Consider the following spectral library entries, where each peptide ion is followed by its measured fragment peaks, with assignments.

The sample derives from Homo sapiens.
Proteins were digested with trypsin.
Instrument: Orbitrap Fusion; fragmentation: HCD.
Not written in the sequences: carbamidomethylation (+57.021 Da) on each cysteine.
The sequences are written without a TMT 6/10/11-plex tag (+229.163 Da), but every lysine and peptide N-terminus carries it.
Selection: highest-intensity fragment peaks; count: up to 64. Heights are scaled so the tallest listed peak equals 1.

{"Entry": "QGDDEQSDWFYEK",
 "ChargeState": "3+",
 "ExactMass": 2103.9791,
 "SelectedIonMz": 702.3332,
 "peak_mz": [120.080, 133.042, 136.075, 139.050, 157.060, 159.091, 173.128, 175.118, 199.108, 201.123, 202.081, 213.086, 220.074, 225.123, 226.264, 227.103, 230.059, 230.169, 243.133, 244.091, 248.070, 248.180, 314.100, 329.238, 331.124, 343.146, 356.218, 358.229, 360.198, 364.159, 376.274, 395.193, 433.297, 505.317, 530.276, 562.337, 563.330, 574.363, 631.347, 645.298, 659.394, 660.335, 668.021, 668.376, 713.710, 716.413, 731.373, 774.341, 815.448, 877.940, 902.400, 943.457, 944.461, 990.510, 1001.528, 1104.458, 1126.579, 1183.107, 1245.691, 1246.686, 1247.710, 1248.710, 1329.714, 1754.892],
 "relInt": [0.522, 0.155, 0.321, 0.092, 0.118, 1.000, 0.272, 0.317, 0.078, 0.146, 0.251, 0.172, 0.144, 0.335, 0.171, 0.083, 0.086, 0.968, 0.172, 0.110, 0.128, 0.952, 0.071, 0.085, 0.241, 0.086, 0.078, 0.098, 0.147, 0.102, 0.708, 0.071, 0.167, 0.470, 0.176, 0.105, 0.075, 0.089, 0.151, 0.309, 0.092, 0.173, 0.118, 0.714, 0.073, 0.130, 0.224, 0.243, 0.250, 0.146, 0.128, 0.073, 0.133, 0.088, 0.487, 0.614, 0.071, 0.087, 0.085, 0.129, 0.076, 0.077, 0.082, 0.083],
 "ann": ["Imm-F", "", "Imm-Y", "", "", "Imm-W", "", "", "", "", "", "", "", "", "", "", "", "cleaved tag", "", "", "", "", "", "", "int(QSD)", "", "", "b(1)", "", "", "y(1)", "", "", "y(2)", "b(3)", "", "", "", "", "b(4)", "", "", "", "y(3)", "", "", "", "b(5)", "y(4)", "", "b(6)", "", "", "", "y(5)", "b(8)", "", "", "", "", "", "", "", ""]}
Posterior probability: 99%

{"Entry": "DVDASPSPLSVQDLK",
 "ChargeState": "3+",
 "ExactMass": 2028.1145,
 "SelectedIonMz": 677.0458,
 "peak_mz": [120.081, 136.075, 157.096, 159.113, 167.081, 173.092, 175.119, 183.149, 185.092, 187.108, 201.087, 201.123, 211.143, 213.086, 226.270, 227.066, 229.118, 230.170, 244.092, 246.156, 248.181, 251.102, 280.165, 298.176, 312.717, 345.196, 350.179, 357.721, 376.275, 379.232, 398.704, 416.269, 442.218, 444.263, 489.359, 527.374, 559.290, 578.353, 602.338, 604.269, 604.385, 605.270, 630.328, 668.377, 669.378, 689.364, 699.347, 714.423, 715.419, 716.408, 717.359, 723.493, 732.444, 794.536, 814.425, 831.515, 832.468, 873.451, 883.432, 901.444, 918.545, 1031.627, 1111.595, 1180.607],
 "relInt": [0.063, 0.215, 0.068, 0.130, 0.153, 0.037, 0.095, 0.335, 0.131, 0.055, 0.063, 0.075, 0.152, 0.045, 0.124, 0.038, 0.063, 0.441, 0.088, 0.105, 0.092, 0.038, 0.408, 0.181, 0.039, 0.134, 0.041, 0.116, 0.704, 0.041, 0.040, 0.054, 0.062, 0.093, 0.669, 0.071, 0.480, 0.040, 0.041, 0.037, 0.531, 0.052, 0.406, 0.039, 0.063, 0.150, 0.282, 0.065, 0.162, 0.046, 1.000, 0.102, 0.502, 0.064, 0.050, 0.150, 0.055, 0.174, 0.374, 0.689, 0.271, 0.041, 0.037, 0.065],
 "ann": ["", "", "int(SP-CO)", "int(SV-CO)", "int(SP-H2O)", "", "", "int(PL-CO)", "int(SP)", "int(SV)", "", "int(LS)", "int(PL)", "", "", "", "int(DL)", "cleaved tag", "int(QD)", "", "", "", "int(SPL-H2O)", "int(SPL)", "", "b(1)", "", "y(4)-H2O(2+)", "y(1)", "", "", "", "", "b(2)", "y(2)", "", "b(3)", "", "", "", "y(3)", "", "b(4)", "", "", "a(5)", "b(5)-H2O", "", "y(4)-NH3", "", "b(5)", "", "y(4)", "", "", "y(5)", "", "a(7)", "b(7)-H2O", "b(7)", "y(6)", "y(7)", "", "b(10)-H2O"]}
Posterior probability: 99%

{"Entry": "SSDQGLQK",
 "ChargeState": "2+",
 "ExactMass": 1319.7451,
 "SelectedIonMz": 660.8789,
 "peak_mz": [173.149, 175.156, 185.799, 186.152, 188.159, 226.270, 229.166, 230.170, 248.182, 289.205, 313.242, 317.202, 376.278, 386.223, 404.233, 422.246, 444.261, 447.273, 487.308, 501.244, 504.334, 519.259, 604.291, 617.417, 619.322, 647.317, 651.879, 652.366, 674.439, 676.339, 704.339, 784.485, 785.476, 789.426, 802.496, 817.427, 834.453, 900.484, 917.518, 918.483, 927.478, 945.484, 962.491, 963.495, 1004.555, 1091.580, 1145.600, 1162.630, 1163.624, 1166.633],
 "relInt": [0.053, 0.076, 0.025, 0.044, 0.071, 0.142, 0.035, 1.000, 0.022, 0.105, 0.027, 0.157, 0.295, 0.029, 0.088, 0.029, 0.027, 0.038, 0.050, 0.033, 0.222, 0.620, 0.033, 0.080, 0.058, 0.149, 0.091, 0.103, 0.194, 0.036, 0.211, 0.036, 0.115, 0.143, 0.253, 0.194, 0.038, 0.027, 0.105, 0.036, 0.030, 0.196, 0.027, 0.150, 0.104, 0.142, 0.100, 0.212, 0.588, 0.393],
 "ann": ["", "", "", "", "", "", "", "cleaved tag", "", "a(1)", "", "b(1)", "y(1)", "b(2)-H2O", "b(2)", "", "", "", "y(2)-NH3", "b(3)-H2O", "y(2)", "b(3)", "", "y(3)", "a(4)", "b(4)", "precursor-H2O(2+)", "precursor-NH3(2+)", "y(4)", "", "b(5)", "", "y(5)-NH3", "a(6)", "y(5)", "b(6)", "", "", "y(6)", "", "b(7)-H2O", "b(7)", "", "", "y(7)", "", "", "", "", ""]}
Posterior probability: 99%